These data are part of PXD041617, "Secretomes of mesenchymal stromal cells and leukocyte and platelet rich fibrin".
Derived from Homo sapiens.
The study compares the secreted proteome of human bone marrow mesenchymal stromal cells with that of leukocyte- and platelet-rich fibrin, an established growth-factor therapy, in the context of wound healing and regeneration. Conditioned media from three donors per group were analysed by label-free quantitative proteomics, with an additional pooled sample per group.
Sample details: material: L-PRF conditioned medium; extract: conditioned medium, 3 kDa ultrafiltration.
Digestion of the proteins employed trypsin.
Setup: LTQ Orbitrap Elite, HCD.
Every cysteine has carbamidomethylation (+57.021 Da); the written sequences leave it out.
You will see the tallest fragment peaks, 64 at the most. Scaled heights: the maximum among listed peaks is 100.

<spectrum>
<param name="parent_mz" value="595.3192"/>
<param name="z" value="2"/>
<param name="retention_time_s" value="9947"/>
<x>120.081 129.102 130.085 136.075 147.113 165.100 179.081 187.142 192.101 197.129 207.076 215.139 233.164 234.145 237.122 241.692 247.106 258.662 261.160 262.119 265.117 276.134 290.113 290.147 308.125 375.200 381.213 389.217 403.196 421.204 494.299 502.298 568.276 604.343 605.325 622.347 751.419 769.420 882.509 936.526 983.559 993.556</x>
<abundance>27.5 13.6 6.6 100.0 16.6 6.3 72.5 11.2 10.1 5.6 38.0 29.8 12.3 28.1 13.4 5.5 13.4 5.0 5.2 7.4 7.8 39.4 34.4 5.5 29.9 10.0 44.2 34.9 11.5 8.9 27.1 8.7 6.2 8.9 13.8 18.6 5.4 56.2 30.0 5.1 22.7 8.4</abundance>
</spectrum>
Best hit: [+43.0058]-YTLFQIFSK
Reliability: 90%
Theoretical neutral mass: 1188.6179 Da
Error: +5.0 ppm
Bonds covered: 8 of 8
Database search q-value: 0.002
Peaks accounted for:
Y immonium 136.075
a1 179.081
y6 769.420
y3 381.213
internal FQ 276.134
b1 207.076
internal LFQ 389.217
b2-H2O 290.113
y7 882.509
b2 308.125
internal TL 215.139
y2 234.145
F immonium 120.081
y4 494.299
y8 983.559
y5 622.347
y1 147.113
y5-NH3 605.325
y1-H2O 129.102
internal LF-CO 233.164
b3-H2O 403.196
internal TL-CO 187.142
b3 421.204
y5-H2O 604.343
y1-NH3 130.085
b4 568.276
internal TL-H2O 197.129
y6-H2O 751.419
internal LF 261.160